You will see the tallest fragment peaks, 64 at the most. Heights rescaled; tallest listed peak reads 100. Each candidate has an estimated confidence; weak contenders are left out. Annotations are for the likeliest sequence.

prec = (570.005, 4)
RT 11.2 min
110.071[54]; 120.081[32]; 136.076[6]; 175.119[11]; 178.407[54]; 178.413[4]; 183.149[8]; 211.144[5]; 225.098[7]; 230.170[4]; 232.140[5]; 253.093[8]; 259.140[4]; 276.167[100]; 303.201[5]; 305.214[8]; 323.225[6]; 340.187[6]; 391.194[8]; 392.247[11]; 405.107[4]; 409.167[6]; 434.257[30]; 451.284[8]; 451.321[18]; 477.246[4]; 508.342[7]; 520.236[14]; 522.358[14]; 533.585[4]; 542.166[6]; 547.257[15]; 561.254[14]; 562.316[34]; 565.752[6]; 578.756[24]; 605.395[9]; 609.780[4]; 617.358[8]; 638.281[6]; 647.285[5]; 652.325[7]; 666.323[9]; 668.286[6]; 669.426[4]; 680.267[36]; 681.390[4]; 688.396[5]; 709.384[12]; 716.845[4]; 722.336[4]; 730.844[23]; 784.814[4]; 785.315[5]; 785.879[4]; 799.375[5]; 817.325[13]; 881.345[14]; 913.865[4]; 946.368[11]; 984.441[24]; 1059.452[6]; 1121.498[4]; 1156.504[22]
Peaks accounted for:
175.119 → y1 +R
276.167 → y2 +T
391.194 → y3 +D
520.236 → y4 +E
680.267 → y5 +C(cam)
817.325 → y6 +H
409.167 → y6^2
946.368 → y7 +E
1059.452 → y8 +L
1156.504 → y9 +P
578.756 → y9^2
647.285 → y10^2 +H
784.814 → y12^2 +C(cam)D
434.257 → b1 +(tmtpro)-E
562.316 → b2 +Q
709.384 → b3 +F
984.441 → b5 +C(cam)D
1121.498 → b6 +H
561.254 → b6^2
609.780 → b7^2 +P
666.323 → b8^2 +L
730.844 → b9^2 +E
799.375 → b10^2 +H
259.140 → y2-NH3
638.281 → y10-H2O^2
913.865 → y14-NH3^2
722.336 → b9-NH3^2
681.390 → a3
565.752 → prec-NH3^4
183.149 → int PL-CO
211.144 → int PL
225.098 → int DH-CO
253.093 → int DH
340.187 → int PLE
405.107 → int C(cam)ED
477.246 → int HPLE
542.166 → int HC(cam)ED
110.071 → immonium H
120.081 → immonium F
305.214 → cleaved tag
785.315 → y12^2+i
Best candidate: (tmtpro)-EQFC(cam)DHPLEHC(cam)EDTR (firm)
Theoretical neutral mass: 2275.9911 Da | Share of listed intensity explained: 73% | Backbone bonds with an ion: 13 of 14 | From protein: Ankyrin repeat and SOCS box protein 1 (ASB1, Q9Y576) | Species: Homo sapiens | Neutral mass: 2275.991 Da | Order not fixed by the main ion series: C4-D5

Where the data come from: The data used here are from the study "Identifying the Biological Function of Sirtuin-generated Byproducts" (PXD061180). Sample origin: Homo sapiens. Recorded for this sample: strain: HCT116; material: cell lysate; extract: soluble fraction after 48-58 °C heat gradient; multiplexed treatments: water control, O-acetyl-ADP-ribose, ADP-ribose, nicotinamide, NAD, AMP (1 mM each). Cleavage enzyme: trypsin. Fragment spectra were generated by HCD and measured on Orbitrap Fusion Lumos.